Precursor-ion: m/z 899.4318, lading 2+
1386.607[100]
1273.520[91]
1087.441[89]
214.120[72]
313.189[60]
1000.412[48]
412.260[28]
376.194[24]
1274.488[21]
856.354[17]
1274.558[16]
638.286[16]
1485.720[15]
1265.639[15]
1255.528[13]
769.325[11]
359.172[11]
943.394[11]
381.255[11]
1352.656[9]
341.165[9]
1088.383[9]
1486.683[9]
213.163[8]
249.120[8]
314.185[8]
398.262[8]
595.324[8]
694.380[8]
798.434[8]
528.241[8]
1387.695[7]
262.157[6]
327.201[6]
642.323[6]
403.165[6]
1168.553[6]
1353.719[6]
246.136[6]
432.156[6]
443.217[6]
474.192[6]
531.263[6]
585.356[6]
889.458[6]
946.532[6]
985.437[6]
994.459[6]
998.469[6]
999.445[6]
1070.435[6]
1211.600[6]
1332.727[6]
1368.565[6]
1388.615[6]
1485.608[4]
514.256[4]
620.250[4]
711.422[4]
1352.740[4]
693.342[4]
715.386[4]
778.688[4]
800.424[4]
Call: VNVVLWSGSSMFDNSR [0.99]
Modifications: none
Chemical formula: C78H120N22O25S
Theoretical neutral mass: 1796.8516 Da
Precursor error: -1.4 ppm
Explained intensity: 64%
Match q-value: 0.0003
Residues the ladder does not order: V1-N2, F12-D13, N14-R16
Fragment assignments: 214.120 = b(2), 313.189 = b(3), 359.172 = y(3)-NH3, 376.194 = y(3), 412.260 = b(4), 474.192 = y(4)-NH3, 638.286 = y(5), 694.380 = b(6)-NH3, 711.422 = b(6), 769.325 = y(6), 856.354 = y(7), 943.394 = y(8), 1000.412 = y(9), 1070.435 = y(10)-NH3, 1087.441 = y(10), 1255.528 = y(11)-H2O, 1273.520 = y(11), 1386.607 = y(12)

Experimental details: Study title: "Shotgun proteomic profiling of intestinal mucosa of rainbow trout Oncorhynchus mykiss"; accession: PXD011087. This one is from Oncorhynchus mykiss. Sample details: material: posterior intestinal mucosa; treatment: Yersinia ruckeri biotype 2 (A7959-11) bath exposure; time: 3 days post exposure; extract: FASP tryptic digest. Digestion of the proteins employed trypsin. Source instrument: TripleTOF 5600.